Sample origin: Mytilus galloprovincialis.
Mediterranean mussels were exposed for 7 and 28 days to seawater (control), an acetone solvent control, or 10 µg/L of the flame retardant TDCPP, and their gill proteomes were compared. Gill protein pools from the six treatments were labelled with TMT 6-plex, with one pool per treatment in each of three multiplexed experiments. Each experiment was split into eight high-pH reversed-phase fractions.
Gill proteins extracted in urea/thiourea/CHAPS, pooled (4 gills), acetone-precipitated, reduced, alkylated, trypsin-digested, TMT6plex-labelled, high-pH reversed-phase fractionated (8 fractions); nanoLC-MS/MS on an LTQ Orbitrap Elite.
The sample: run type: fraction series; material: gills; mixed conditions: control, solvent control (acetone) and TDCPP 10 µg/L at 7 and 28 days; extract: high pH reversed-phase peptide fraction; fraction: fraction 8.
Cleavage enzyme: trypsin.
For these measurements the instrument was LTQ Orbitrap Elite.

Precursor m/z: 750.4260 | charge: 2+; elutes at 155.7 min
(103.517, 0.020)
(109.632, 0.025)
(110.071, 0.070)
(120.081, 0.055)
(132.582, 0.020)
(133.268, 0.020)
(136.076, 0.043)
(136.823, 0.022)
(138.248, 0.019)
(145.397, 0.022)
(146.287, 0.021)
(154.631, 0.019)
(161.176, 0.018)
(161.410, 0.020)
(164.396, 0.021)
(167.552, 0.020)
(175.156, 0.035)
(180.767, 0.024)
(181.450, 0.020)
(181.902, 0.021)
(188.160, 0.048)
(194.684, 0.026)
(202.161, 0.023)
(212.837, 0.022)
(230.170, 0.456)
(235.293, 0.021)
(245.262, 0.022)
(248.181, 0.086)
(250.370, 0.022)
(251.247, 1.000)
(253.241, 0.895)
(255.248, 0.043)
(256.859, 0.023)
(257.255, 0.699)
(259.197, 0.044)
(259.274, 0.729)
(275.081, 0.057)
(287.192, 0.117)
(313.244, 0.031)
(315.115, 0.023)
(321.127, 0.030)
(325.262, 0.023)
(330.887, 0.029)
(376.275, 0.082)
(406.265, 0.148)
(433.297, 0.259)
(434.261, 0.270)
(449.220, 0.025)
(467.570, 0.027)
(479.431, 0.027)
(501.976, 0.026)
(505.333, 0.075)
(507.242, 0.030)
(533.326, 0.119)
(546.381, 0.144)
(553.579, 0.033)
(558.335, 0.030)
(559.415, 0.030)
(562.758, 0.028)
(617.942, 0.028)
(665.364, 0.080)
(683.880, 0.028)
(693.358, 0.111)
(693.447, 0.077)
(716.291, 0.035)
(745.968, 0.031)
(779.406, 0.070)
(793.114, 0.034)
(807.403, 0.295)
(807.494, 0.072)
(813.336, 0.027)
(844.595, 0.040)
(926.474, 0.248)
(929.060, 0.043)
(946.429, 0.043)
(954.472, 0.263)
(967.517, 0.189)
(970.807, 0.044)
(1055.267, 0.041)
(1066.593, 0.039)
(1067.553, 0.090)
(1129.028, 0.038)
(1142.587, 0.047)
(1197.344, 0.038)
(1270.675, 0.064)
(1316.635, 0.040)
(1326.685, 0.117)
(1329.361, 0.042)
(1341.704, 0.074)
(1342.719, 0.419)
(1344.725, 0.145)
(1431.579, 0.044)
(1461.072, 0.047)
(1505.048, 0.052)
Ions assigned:
376.275 → y1 +K[+229.1629]
433.297 → y2 +G
546.381 → y3 +L
693.447 → y4 +F
807.494 → y5 +N
967.517 → y6 +C[+57.0215]
1066.593 → y7 +V
287.192 → b1 +[+229.1629]-G
434.261 → b2 +F
533.326 → b3 +V
693.358 → b4 +C[+57.0215]
807.403 → b5 +N
954.472 → b6 +F
1067.553 → b7 +L
259.197 → a1
406.265 → a2
505.333 → a3
665.364 → a4
779.406 → a5
926.474 → a6
120.081 → F immonium
230.170 → cleaved tag
Leading candidate: [+229.1629]-GFVC[+57.0215]NFLGK[+229.1629]
Probability correct: 99%
Other contenders: none found
Chemical formula: C64[13C]8H112N14[15N]2O16S
Calculated mass: 1498.8372 Da
Mass error: +0.2 ppm
Matched intensity: 35%
Bond coverage: 8 of 8
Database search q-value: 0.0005
Measured neutral mass: 1498.837 Da